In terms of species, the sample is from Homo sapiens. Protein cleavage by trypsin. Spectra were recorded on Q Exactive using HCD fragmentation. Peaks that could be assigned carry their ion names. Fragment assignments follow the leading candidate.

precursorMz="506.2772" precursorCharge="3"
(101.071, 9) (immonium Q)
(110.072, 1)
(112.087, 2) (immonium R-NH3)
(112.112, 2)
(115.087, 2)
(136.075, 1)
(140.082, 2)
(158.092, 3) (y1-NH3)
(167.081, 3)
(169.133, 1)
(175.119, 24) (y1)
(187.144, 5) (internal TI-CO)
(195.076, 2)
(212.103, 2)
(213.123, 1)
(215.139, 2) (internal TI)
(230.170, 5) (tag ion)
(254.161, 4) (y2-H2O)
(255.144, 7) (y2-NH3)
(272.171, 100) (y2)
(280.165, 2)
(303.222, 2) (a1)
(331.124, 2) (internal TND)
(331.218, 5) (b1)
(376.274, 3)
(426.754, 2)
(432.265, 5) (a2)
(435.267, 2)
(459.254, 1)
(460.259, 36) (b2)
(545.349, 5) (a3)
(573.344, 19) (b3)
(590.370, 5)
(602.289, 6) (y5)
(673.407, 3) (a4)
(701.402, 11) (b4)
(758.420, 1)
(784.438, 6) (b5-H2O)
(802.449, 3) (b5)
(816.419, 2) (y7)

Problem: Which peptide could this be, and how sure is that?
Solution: (+229.16)-TELQTITNDPR
Probability correct: 0.99

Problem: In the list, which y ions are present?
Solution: y1, y2, y5 and y7.